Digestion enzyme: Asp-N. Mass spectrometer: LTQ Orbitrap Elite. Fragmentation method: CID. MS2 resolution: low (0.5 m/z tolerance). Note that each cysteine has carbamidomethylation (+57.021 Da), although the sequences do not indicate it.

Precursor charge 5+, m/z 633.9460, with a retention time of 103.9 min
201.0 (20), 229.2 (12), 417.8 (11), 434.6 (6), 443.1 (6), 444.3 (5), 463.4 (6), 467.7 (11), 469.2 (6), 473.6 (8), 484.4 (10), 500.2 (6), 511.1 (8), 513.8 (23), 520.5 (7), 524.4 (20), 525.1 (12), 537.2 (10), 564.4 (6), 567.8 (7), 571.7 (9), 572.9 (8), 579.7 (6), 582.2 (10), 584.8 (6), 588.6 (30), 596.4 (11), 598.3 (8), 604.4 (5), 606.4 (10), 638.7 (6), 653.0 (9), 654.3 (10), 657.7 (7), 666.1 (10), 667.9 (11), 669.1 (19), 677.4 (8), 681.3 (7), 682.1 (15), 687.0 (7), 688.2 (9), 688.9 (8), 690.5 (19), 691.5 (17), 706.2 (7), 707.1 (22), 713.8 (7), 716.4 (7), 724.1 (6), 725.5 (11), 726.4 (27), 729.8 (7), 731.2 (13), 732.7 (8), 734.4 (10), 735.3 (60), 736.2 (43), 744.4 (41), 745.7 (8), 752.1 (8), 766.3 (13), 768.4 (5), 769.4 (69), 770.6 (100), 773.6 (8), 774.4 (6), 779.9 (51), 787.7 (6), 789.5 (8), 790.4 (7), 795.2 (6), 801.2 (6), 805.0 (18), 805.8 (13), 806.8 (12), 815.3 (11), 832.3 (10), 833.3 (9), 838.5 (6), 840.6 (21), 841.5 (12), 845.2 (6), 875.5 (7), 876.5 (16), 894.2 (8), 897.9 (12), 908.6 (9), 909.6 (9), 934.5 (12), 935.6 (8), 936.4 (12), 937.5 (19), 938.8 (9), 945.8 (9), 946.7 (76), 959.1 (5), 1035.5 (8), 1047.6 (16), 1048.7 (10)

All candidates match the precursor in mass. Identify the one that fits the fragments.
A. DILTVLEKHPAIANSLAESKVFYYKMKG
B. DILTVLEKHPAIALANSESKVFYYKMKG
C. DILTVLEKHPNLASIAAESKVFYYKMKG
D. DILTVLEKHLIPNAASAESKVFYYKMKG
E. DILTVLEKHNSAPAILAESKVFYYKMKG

Option D, DILTVLEKHLIPNAASAESKVFYYKMKG. Matched b and y ions per candidate: 26 for A, 24 for B, 26 for C, 34 for D and 25 for E.

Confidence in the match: 99%
Peaks accounted for: 201.0 a2, 229.2 b2, 463.4 y4, 524.4 b5-18, 537.2 y14^3, 690.5 y11^2, 744.4 b21^3 or b13^2, 769.4 y13^2, 770.6 b14-18^2, 779.9 b14^2, 789.5 y6, 805.0 y14^2, 815.3 b15^2, 840.6 y15^2, 894.2 b17^2, 936.4 y7, 1035.5 y8